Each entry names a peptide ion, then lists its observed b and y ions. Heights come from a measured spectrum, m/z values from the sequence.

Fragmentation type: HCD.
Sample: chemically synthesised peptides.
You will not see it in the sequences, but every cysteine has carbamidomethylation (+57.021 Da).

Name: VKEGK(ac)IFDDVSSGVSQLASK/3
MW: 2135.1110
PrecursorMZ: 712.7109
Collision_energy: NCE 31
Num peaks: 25
147.113 9 y1
228.171 11 b2
234.145 20 y2
305.182 19 y3
357.213 2 b3
418.266 20 y4
480.263 2 b8 2+
537.777 19 b9 2+
546.325 12 y5
584.340 14 b5
630.827 6 b11 2+
633.357 79 y6
697.424 28 b6
732.425 22 y7
789.446 61 y8
844.493 8 b7
876.479 61 y9
959.520 12 b8
963.511 100 y10
1062.579 3 y11
1074.547 60 b9
1173.615 14 b10
1260.647 7 b11
1404.701 2 b13
1439.701 3 y14

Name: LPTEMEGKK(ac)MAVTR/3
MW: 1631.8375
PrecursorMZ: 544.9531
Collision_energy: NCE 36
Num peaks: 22
175.119 29 y1
211.144 10 b2
276.167 16 y2
374.213 2 y6 2+
375.235 16 y3
438.260 10 y7 2+
441.234 3 b4
446.272 62 y4
466.771 36 y8 2+
531.292 17 y9 2+
577.313 100 y5
596.812 52 y10 2+
661.334 41 y11 2+
711.858 94 y12 2+
747.418 88 y6
760.384 36 y13 2+
875.513 15 y7
932.535 68 y8
1061.577 39 y9
1192.618 25 y10
1321.660 8 y11
1422.708 6 y12

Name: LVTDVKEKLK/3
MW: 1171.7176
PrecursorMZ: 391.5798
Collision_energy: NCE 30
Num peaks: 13
147.113 23 y1
213.160 22 b2
260.197 9 y2
323.218 6 y5 2+
372.753 45 y6 2+
388.292 7 y3
480.790 100 y8 2+
517.334 29 y4
530.324 53 y9 2+
645.429 33 y5
744.498 21 y6
859.525 17 y7
960.572 7 y8

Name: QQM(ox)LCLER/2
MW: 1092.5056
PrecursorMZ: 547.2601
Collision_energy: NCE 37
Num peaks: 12
175.119 57 y1
257.124 8 b2
289.142 1 y4 2+
304.162 27 y2
404.160 2 b3
417.246 47 y3
419.202 1 y6 2+
517.244 2 b4
577.276 100 y4
690.360 69 y5
837.396 20 y6
965.454 1 y7

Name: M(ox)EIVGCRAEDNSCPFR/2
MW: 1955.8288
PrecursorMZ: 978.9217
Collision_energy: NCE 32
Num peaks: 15
175.119 22 y1
277.085 10 b2
390.169 15 b3
419.240 11 y3
579.271 7 y4
626.280 7 y10 2+
666.303 7 y5
734.806 9 y12 2+
780.346 100 y6
784.341 7 y13 2+
840.883 53 y14 2+
895.373 13 y7
905.404 16 y15 2+
1095.452 21 y9
1177.498 16 b10

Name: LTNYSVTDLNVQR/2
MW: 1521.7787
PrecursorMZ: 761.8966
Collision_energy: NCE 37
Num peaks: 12
175.119 52 y1
215.139 14 b2
303.178 14 y2
329.182 15 b3
516.289 23 y4
629.373 100 y5
744.400 29 y6
845.448 91 y7
944.516 40 y8
1031.548 93 y9
1194.611 29 y10
1308.654 17 y11

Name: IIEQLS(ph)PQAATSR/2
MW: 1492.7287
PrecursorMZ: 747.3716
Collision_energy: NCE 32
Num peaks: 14
175.119 11 y1
227.175 38 b2
262.151 9 y2
356.218 9 b3
363.199 24 y3
434.236 19 y4
484.277 12 b4
505.273 26 y5
633.331 12 y6
730.384 100 y7
897.383 20 y8
1010.467 9 y9
1131.545 4 b10
1267.568 8 y11

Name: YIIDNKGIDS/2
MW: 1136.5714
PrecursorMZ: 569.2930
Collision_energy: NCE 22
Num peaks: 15
106.050 1 y1
221.077 9 y2
277.155 50 b2
390.239 7 b3
431.219 5 y8 2+
487.761 2 y9 2+
505.266 2 b4
516.772 10 b9 2+
519.277 1 y5
633.320 5 y6
748.347 24 y7
861.431 100 y8
917.509 9 b8
974.515 4 y9
1032.536 2 b9

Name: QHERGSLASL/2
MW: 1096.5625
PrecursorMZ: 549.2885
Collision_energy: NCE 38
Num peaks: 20
110.071 11 immonium H
132.102 72 y1
219.134 100 y2
266.125 7 b2
290.171 3 y3
304.649 1 b5 2+
348.165 9 b6 2+
404.707 9 b7 2+
440.225 7 b8 2+
483.741 16 b9 2+
485.259 4 y9 2+
551.268 4 b4
608.290 3 b5
695.322 19 b6
703.410 9 y7
808.406 21 b7
832.452 34 y8
879.443 21 b8
966.475 7 b9
969.511 8 y9

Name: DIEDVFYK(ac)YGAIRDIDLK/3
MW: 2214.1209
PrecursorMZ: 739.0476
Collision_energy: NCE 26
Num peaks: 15
147.113 13 y1
229.118 38 b2
260.197 42 y2
358.161 6 b3
473.188 21 b4
572.256 12 b5
582.325 6 y10 2+
667.377 22 y11 2+
748.909 47 y12 2+
822.443 100 y13 2+
871.977 27 y14 2+
929.491 46 y15 2+
994.012 87 y16 2+
1035.015 18 b17 2+
1163.642 5 y10

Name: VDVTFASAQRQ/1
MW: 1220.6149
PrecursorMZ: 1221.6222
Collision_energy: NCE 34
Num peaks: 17
147.076 3 y1
215.103 4 b2
303.178 6 y2
314.171 5 b3
415.219 9 b4
431.236 5 y3
502.273 5 y4
562.287 5 b5
589.305 5 y5
633.324 4 b6
660.342 5 y6
720.356 2 b7
807.411 4 y7
908.458 3 y8
1007.527 100 y9
1075.553 13 b10
1122.554 2 y10

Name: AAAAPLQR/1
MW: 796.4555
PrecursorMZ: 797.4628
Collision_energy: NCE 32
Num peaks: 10
143.081 11 b2
175.119 100 y1
214.119 41 b3
285.156 32 b4
303.178 20 y2
382.208 30 b5
495.293 16 b6
513.314 59 y4
584.352 18 y5
623.351 11 b7

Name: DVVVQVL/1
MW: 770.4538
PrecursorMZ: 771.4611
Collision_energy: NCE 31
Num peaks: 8
132.102 11 y1
215.103 56 b2
231.170 3 y2
314.171 100 b3
359.229 4 y3
413.239 30 b4
541.298 13 b5
640.366 7 b6

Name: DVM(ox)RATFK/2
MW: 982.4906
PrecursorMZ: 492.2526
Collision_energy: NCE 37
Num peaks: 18
147.113 100 y1
215.103 30 b2
259.623 6 b4 2+
294.181 43 y2
295.142 4 b5 2+
311.687 2 y5 2+
345.666 3 b6 2+
362.138 3 b3
385.205 5 y6 2+
395.229 8 y3
434.739 15 y7 2+
466.266 7 y4
518.239 13 b4
589.276 13 b5
622.367 15 y5
690.324 40 b6
769.403 17 y6
837.392 14 b7